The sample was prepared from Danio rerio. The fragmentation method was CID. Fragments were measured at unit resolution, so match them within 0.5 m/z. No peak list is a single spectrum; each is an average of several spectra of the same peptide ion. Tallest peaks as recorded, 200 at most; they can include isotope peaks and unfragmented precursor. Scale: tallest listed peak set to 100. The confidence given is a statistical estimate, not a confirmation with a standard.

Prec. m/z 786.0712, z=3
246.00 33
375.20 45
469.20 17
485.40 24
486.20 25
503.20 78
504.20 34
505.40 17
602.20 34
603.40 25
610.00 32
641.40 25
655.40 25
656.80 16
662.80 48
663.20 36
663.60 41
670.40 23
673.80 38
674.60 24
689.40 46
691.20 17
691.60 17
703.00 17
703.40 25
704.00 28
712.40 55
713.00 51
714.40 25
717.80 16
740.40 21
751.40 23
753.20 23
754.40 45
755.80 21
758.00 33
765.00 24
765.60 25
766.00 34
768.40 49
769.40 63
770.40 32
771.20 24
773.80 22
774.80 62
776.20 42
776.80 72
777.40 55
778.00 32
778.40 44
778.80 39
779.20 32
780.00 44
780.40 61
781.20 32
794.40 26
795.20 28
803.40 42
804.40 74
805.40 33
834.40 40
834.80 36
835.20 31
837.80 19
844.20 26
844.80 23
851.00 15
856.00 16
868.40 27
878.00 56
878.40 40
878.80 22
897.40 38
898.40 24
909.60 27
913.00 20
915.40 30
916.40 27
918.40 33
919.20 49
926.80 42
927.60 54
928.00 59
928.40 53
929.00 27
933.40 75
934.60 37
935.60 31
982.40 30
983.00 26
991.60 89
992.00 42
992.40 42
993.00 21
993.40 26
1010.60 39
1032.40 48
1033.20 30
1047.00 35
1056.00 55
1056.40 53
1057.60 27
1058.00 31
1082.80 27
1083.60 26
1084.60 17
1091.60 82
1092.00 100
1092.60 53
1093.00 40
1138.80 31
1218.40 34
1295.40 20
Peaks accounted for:
- 246.00: y2
- 375.20: y3
- 486.20: y4-NH3
- 503.20: y4
- 504.20: y4 isotope
- 602.20: y5
- 610.00: y11(2+)
- 662.80: b12(2+)
- 670.40: b6
- 673.80: y12(2+)
- 689.40: y6
- 703.40: b13-H2O(2+)
- 712.40: b13(2+)
- 751.40: b7-H2O
- 769.40: b7
- 770.40: b7 isotope
- 776.80: b14(2+)
- 780.00: precursor-H2O(3+)
- 794.40: y14(2+)
- 804.40: y7
- 805.40: y7 isotope
- 834.40: b15(2+)
- 844.20: y15(2+)
- 878.00: b16(2+)
- 897.40: b8
- 898.40: b8 isotope
- 915.40: y8-H2O
- 927.60: b17(2+)
- 933.40: y8
- 934.60: y8 isotope
- 991.60: b18(2+)
- 1010.60: b9
- 1032.40: y9
- 1056.00: b19(2+)
- 1058.00: y19(2+)
- 1092.00: b20(2+)
Top candidate: KLEADLVQIQGEVEDSVQEAR (99%)
PTMs: none; Elemental formula: C99H166N28O38